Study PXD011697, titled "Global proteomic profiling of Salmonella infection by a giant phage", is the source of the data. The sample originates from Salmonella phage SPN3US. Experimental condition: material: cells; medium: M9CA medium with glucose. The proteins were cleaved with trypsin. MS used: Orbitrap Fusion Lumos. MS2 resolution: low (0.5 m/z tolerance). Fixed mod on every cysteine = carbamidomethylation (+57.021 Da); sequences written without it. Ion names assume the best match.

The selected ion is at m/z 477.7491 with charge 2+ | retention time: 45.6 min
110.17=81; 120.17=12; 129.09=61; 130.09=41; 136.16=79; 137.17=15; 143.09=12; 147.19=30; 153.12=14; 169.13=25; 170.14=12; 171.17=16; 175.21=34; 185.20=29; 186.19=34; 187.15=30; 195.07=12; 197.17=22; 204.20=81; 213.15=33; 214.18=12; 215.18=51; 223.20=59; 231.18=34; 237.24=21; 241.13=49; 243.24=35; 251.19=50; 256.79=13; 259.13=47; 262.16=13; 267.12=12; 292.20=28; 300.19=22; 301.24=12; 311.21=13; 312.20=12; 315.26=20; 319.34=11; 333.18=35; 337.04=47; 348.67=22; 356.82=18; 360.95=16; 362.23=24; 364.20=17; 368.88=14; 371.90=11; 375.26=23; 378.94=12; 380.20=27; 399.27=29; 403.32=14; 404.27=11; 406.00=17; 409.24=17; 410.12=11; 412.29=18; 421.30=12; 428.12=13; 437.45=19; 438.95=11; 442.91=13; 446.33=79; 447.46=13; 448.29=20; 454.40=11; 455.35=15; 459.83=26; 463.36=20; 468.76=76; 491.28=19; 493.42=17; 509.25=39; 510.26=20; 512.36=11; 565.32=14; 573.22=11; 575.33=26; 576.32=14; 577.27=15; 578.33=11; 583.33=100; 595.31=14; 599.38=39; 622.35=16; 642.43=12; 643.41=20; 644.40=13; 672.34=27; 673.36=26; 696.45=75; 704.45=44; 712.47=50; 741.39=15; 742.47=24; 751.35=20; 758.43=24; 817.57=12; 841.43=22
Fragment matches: 583.33 (y5) | 110.17 (imm(H)) | 204.20 (y2) | 446.33 (y4) | 468.76 (parent-H2O++) | 696.45 (y6) | 129.09 (y1-H2O) | 241.13 (b2-H2O) | 259.13 (b2) | 509.25 (b4) | 333.18 (y3) | 231.18 (a2) | 186.19 (y2-H2O) | 147.19 (y1) | 751.35 (b6) | 491.28 (b4-H2O) | 622.35 (b5) | 565.32 (y5-H2O) | 447.46 (y4 isotope)
Peptide call: [+42.0106]-DTLHLEGK (85%) / other (15%)
PTMs: acetylation on the N-terminus; Elemental formula: C41H67N11O15; Error: +1.9 ppm; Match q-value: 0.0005; Measured neutral mass: 953.484 Da; Residues the ladder does not order: D1-T2